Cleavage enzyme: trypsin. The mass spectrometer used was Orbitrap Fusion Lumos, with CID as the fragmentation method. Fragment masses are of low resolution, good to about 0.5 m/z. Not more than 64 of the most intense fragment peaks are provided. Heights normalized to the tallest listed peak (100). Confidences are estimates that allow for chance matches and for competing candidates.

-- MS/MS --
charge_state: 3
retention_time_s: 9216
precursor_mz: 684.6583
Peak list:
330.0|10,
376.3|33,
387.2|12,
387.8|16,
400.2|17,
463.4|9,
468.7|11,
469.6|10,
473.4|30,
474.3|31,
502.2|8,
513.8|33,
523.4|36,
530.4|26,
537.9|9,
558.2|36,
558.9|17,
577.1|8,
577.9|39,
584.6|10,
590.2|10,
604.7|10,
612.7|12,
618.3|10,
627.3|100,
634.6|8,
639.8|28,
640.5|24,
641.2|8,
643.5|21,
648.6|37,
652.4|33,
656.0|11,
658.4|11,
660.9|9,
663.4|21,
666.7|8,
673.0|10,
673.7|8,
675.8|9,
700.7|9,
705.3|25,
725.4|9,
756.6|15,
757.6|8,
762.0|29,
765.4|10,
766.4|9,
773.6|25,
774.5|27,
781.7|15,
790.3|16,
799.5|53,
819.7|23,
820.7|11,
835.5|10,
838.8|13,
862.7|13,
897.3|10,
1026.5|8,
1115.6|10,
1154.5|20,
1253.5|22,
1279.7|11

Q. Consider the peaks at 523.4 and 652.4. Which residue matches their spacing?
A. For a gap of 129.0, the match is glutamate (E), with residue mass 129.0.

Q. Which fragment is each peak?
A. 376.3 = y1 +K[+229.1629]; 523.4 = y2 +M[+15.9949]; 652.4 = y3 +E; 799.5 = y4 +F; 400.2 = y4(2+); 897.3 = b5; 1026.5 = b6 +E; 1154.5 = b7 +Q; 577.9 = b7(2+); 1253.5 = b8 +V; 627.3 = b8(2+); 765.4 = b10(2+) +FE; 838.8 = b11(2+) +M[+15.9949]; 618.3 = b8-H2O(2+); 756.6 = b10-H2O(2+); 513.8 = y6(2+) or b6(2+)

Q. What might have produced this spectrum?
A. [+229.1629]-MEM[+15.9949]EMEQVFEM[+15.9949]K[+229.1629]
Est. probability: 85%
Not ruled out: [+229.1629]-M[+15.9949]EMEMEQVFEM[+15.9949]K[+229.1629] (confidence 10%)